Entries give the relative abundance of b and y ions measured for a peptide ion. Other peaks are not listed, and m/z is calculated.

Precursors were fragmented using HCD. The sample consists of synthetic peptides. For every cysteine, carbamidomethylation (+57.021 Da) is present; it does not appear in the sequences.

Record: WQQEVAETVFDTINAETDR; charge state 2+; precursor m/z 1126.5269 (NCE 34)
175.119: 68 "y(1)"
290.146: 5 "y(2)"
315.145: 62 "b(2)"
391.194: 27 "y(3)"
443.204: 21 "b(3)"
520.236: 9 "y(4)"
572.246: 23 "b(4)"
591.273: 14 "y(5)"
591.275: 14 "y(10) 2+"
671.315: 8 "b(5)"
705.316: 27 "y(6)"
742.352: 10 "b(6)"
818.400: 17 "y(7)"
919.448: 85 "y(8)"
1034.475: 39 "y(9)"
1181.543: 100 "y(10)"
1280.612: 49 "y(11)"
1381.659: 78 "y(12)"
1510.702: 53 "y(13)"
1581.739: 92 "y(14)"
1680.807: 30 "y(15)"
1809.850: 19 "y(16)"
1937.909: 10 "y(17)"

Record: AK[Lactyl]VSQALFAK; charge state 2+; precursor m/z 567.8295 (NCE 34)
147.113: 14 "y(1)"
218.150: 15 "y(2)"
272.160: 100 "b(2)"
329.182: 1 "b(6) 2+"
339.203: 2 "y(6) 2+"
365.218: 36 "y(3)"
371.229: 14 "b(3)"
458.261: 1 "b(4)"
478.302: 15 "y(4)"
532.311: 3 "y(9) 2+"
549.340: 15 "y(5)"
586.320: 1 "b(5)"
657.357: 3 "b(6)"
677.398: 7 "y(6)"
764.430: 85 "y(7)"
770.441: 1 "b(7)"
863.499: 96 "y(8)"
1063.615: 2 "y(9)"

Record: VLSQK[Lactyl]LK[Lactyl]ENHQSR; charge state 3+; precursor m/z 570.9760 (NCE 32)
175.119: 44 "y(1)"
213.160: 41 "b(2)"
262.151: 18 "y(2)"
264.138: 1 "y(4) 2+"
321.159: 1 "y(5) 2+"
385.681: 3 "y(6) 2+"
390.210: 5 "y(3)"
485.739: 19 "y(7) 2+"
527.268: 22 "y(4)"
542.281: 32 "y(8) 2+"
641.311: 14 "y(5)"
642.339: 33 "y(9) 2+"
706.368: 8 "y(10) 2+"
749.884: 100 "y(11) 2+"
770.354: 28 "y(6)"
806.426: 17 "y(12) 2+"
970.470: 18 "y(7)"
1083.554: 11 "y(8)"
1283.670: 14 "y(9)"

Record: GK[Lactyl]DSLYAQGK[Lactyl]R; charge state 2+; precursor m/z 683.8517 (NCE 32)
175.119: 24 "y(1)"
258.145: 63 "b(2)"
373.172: 35 "b(3)"
375.235: 5 "y(2)"
432.257: 35 "y(3)"
460.204: 11 "b(4)"
555.283: 7 "y(9) 2+"
560.315: 26 "y(4)"
573.288: 5 "b(5)"
596.796: 1 "b(10) 2+"
631.352: 66 "y(5)"
736.351: 3 "b(6)"
794.416: 100 "y(6)"
807.388: 1 "b(7)"
907.500: 20 "y(7)"
935.447: 3 "b(8)"
994.532: 40 "y(8)"
1109.559: 74 "y(9)"

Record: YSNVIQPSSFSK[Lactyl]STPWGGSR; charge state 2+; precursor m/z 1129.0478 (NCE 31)
175.119: 18 "y(1)"
319.172: 3 "y(3)"
365.146: 32 "b(3)"
464.214: 77 "b(4)"
562.273: 2 "y(5)"
577.298: 18 "b(5)"
641.315: 2 "y(11) 2+"
659.326: 71 "y(6)"
705.357: 23 "b(6)"
760.374: 4 "y(7)"
776.873: 13 "y(14) 2+"
802.409: 7 "b(7)"
847.406: 22 "y(8)"
848.415: 13 "b(15) 2+"
889.441: 3 "b(8)"
897.444: 8 "y(16) 2+"
941.455: 1 "b(16) 2+"
1047.516: 4 "y(19) 2+"
1047.522: 4 "y(9)"
1134.554: 6 "y(10)"
1281.622: 15 "y(11)"
1368.654: 7 "y(12)"
1455.686: 1 "y(13)"
1552.739: 100 "y(14)"
1598.770: 3 "b(14)"
1680.798: 11 "y(15)"
1793.882: 19 "y(16)"
1881.902: 1 "b(16)"
1995.945: 13 "b(18)"

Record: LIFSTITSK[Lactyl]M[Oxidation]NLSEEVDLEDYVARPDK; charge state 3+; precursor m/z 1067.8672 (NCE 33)
147.113: 29 "y(1)"
227.175: 100 "b(2)"
359.193: 19 "y(3)"
374.244: 27 "b(3)"
515.294: 17 "y(4)"
586.331: 22 "y(5)"
685.399: 12 "y(6)"
710.359: 8 "y(12) 2+"
848.462: 38 "y(7)"
963.489: 39 "y(8)"
996.481: 23 "y(17) 2+"
1069.999: 17 "y(18) 2+"
1092.532: 38 "y(9)"
1205.616: 47 "y(10)"
1264.097: 41 "y(21) 2+"
1320.639: 67 "y(22) 2+"
1320.643: 67 "y(11)"
1419.711: 27 "y(12)"
1548.754: 29 "y(13)"
1677.797: 23 "y(14)"
1764.829: 41 "y(15)"
1877.913: 10 "y(16)"

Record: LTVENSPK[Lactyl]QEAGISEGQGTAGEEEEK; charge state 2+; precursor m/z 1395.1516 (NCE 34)
215.139: 31 "b(2)"
276.155: 14 "y(2)"
443.250: 23 "b(4)"
534.241: 33 "y(4)"
720.305: 100 "y(6)"
791.342: 66 "y(7)"
949.411: 77 "y(9)"
1134.491: 92 "y(11)"
1263.534: 36 "y(12)"
1350.566: 81 "y(13)"
1520.671: 30 "y(15)"
1591.708: 20 "y(16)"
1720.751: 20 "y(17)"

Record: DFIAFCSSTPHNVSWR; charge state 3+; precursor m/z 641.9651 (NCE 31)
175.119: 34 "y(1)"
263.103: 100 "b(2)"
361.198: 12 "y(2)"
376.187: 30 "b(3)"
399.704: 10 "y(6) 2+"
447.224: 26 "b(4)"
448.230: 38 "y(3)"
498.754: 3 "y(8) 2+"
542.270: 17 "y(9) 2+"
547.299: 18 "y(4)"
585.786: 13 "y(10) 2+"
594.292: 1 "b(5)"
661.342: 18 "y(5)"
665.802: 31 "y(11) 2+"
739.336: 22 "y(12) 2+"
774.854: 25 "y(13) 2+"
798.401: 16 "y(6)"
831.396: 7 "y(14) 2+"
895.453: 56 "y(7)"
996.501: 13 "y(8)"
1083.533: 16 "y(9)"
1170.565: 25 "y(10)"
1330.596: 8 "y(11)"

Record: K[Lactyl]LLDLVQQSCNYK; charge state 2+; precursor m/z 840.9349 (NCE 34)
147.113: 12 "y(1)"
310.176: 18 "y(2)"
314.207: 100 "b(2)"
424.219: 21 "y(3)"
427.292: 63 "b(3)"
542.318: 48 "b(4)"
584.250: 1 "y(4)"
655.403: 8 "b(5)"
754.471: 4 "b(6)"

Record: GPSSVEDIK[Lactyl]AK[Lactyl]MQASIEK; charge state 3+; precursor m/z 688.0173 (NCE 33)
147.113: 44 "y(1)"
155.081: 18 "b(2)"
242.114: 12 "b(3)"
276.155: 23 "y(2)"
389.239: 8 "y(3)"
428.214: 14 "b(5)"
476.271: 29 "y(4)"
503.766: 14 "y(8) 2+"
547.309: 46 "y(5)"
557.257: 6 "b(6)"
639.342: 8 "y(10) 2+"
672.284: 19 "b(7)"
675.367: 49 "y(6)"
785.368: 34 "b(8)"
806.408: 100 "y(7)"
837.406: 7 "b(15) 2+"
1006.524: 58 "y(8)"
1056.521: 12 "b(10)"
1077.561: 79 "y(9)"
1256.637: 7 "b(11)"
1277.677: 11 "y(10)"

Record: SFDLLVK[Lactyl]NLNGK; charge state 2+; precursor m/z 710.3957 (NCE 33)
147.113: 2 "y(1)"
204.134: 10 "y(2)"
235.108: 27 "b(2)"
318.177: 20 "y(3)"
350.135: 100 "b(3)"
422.748: 1 "y(7) 2+"
431.261: 11 "y(4)"
463.219: 20 "b(4)"
479.290: 2 "y(8) 2+"
535.832: 1 "y(9) 2+"
545.304: 29 "y(5)"
576.303: 9 "b(5)"
675.371: 3 "b(6)"
745.420: 49 "y(6)"
844.489: 60 "y(7)"
875.487: 1 "b(7)"
957.573: 40 "y(8)"
1070.657: 9 "y(9)"
1102.614: 1 "b(9)"
1185.684: 16 "y(10)"